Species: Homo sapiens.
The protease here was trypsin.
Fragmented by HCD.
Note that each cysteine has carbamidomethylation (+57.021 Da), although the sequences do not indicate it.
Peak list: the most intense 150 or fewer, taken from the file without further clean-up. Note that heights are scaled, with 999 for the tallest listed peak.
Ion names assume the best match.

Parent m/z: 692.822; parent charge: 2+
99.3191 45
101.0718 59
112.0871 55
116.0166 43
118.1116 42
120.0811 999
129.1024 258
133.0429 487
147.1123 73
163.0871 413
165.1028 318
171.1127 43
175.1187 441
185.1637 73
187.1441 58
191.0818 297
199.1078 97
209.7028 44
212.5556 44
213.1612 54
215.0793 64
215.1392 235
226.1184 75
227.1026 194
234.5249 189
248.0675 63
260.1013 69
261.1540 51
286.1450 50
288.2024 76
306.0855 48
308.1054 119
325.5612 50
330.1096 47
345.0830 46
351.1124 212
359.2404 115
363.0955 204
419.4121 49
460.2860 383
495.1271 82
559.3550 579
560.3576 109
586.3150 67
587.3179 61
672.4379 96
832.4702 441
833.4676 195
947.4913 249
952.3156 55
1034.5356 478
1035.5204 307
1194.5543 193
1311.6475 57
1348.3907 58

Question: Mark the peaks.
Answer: 175.1187: y1 +R | 288.2024: y2 +L | 359.2404: y3 +A | 460.2860: y4 +T | 559.3550: y5 +V | 672.4379: y6 +I | 832.4702: y7 +C | 947.4913: y8 +D | 1034.5356: y9 +S | 1194.5543: y10 +C | 191.0818: b1 +(+43.01)-F | 351.1124: b2 +C | 163.0871: a1 | 185.1637: int(IV-CO) | 213.1612: int(IV) | 248.0675: int(CS) | 345.0830: int(CSD-H2O) | 363.0955: int(CSD) | 112.0871: R-NH3 immonium | 120.0811: F immonium | 133.0429: C(cam) immonium | 560.3576: y5 iso1 | 833.4676: y7 iso1

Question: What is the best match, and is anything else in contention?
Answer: (+43.01)-FCSDCIVTALR [99%]

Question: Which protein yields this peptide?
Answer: E3 ubiquitin-protein ligase RING1 (RING1, Q06587), residues 68 to 78.

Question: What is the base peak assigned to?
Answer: You are looking at F immonium at m/z 120.0811, which corresponds to the immonium ion of phenylalanine.

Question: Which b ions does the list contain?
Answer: b1 and b2.

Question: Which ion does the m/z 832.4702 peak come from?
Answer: m/z 832.4702 is y7: the last 7 residues (CIVTALR), charge 1+.